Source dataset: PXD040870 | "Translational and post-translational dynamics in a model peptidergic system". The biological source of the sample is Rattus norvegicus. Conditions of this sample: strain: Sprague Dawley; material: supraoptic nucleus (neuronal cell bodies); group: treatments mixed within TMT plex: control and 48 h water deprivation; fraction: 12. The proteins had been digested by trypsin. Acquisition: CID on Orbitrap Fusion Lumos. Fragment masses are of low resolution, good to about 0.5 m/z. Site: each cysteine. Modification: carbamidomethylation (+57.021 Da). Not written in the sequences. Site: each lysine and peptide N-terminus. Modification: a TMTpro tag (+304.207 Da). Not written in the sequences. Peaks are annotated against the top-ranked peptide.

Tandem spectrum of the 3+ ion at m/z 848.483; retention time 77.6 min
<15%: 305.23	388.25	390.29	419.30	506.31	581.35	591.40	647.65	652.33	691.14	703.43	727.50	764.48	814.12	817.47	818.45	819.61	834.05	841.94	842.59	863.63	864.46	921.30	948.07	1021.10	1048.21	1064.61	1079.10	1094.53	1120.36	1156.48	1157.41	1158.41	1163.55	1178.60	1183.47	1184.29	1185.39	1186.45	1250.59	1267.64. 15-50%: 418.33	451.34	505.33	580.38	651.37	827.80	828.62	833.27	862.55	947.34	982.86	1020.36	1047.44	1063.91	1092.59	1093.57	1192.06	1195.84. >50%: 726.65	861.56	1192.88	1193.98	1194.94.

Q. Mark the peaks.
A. 390.29: a1, 418.33: b1, 419.30: b1 iso1, 451.34: y1, 505.33: b2, 506.31: b2 iso1, 580.38: y2, 581.35: y2 iso1, 647.65: y6++, 651.37: y3, 652.33: y3 iso1, 691.14: y7++, 703.43: b4, 726.65: y8++, 764.48: y4, 817.47: b5, 841.94: b10++, 861.56: y5, 862.55: y5 iso1, 921.30: y11++, 947.34: b12++, 982.86: b13++, 1020.36: y13++, 1047.44: b14++, 1063.91: y14++, 1092.59: b7, 1093.57: b7 iso1, 1163.55: b8, 1250.59: b9

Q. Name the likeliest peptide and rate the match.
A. LSPTNCDASKPLAEK [almost certain]

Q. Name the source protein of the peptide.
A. Histidine-rich glycoprotein (Hrg, Q99PS8), residues 19 to 33; it is shared, with other genes numbering 2.

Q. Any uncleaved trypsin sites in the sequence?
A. No missed sites.